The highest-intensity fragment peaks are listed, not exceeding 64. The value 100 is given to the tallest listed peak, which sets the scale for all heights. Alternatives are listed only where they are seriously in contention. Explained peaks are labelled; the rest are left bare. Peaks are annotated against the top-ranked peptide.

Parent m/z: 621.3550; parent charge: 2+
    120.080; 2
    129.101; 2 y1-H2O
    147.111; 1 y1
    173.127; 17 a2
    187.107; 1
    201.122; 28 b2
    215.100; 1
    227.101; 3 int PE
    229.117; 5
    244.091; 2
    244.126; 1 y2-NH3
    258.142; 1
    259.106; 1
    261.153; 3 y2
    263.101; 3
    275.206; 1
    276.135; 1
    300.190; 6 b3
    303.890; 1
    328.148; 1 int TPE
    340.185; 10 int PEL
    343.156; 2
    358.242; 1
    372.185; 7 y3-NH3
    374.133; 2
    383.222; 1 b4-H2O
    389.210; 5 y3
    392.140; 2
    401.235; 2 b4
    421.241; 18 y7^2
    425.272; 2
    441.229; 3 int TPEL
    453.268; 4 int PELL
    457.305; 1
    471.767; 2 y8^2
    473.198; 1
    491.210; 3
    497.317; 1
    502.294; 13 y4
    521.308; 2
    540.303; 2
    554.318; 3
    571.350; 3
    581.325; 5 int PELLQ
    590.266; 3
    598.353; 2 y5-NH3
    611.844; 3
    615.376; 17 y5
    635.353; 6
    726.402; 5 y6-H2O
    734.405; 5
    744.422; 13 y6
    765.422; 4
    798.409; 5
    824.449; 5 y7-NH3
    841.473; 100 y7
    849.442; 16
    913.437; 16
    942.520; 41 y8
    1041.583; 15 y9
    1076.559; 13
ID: SLVTPELLQNK (near certain)
Mods: none; Mass error: -5.8 ppm; Backbone bonds with an ion: 9 of 10; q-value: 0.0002; From protein: 60S ribosomal protein L27 (PPAR00522_LOCUS6452, A0A7S0YD97); Residues: 93-103; Observed mass: 1240.695 Da; Order not shown by the fragments: S1-L2

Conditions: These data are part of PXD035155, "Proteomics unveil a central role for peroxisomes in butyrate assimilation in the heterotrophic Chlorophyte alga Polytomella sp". The sample originates from Polytomella sp. SAG 198.80. The sample: strain: SAG 198.80; material: cells; medium: HAP medium with acetate (1 gC/L); time: exponential growth phase. The enzyme used for digestion was trypsin. Recorded on Q Exactive HF.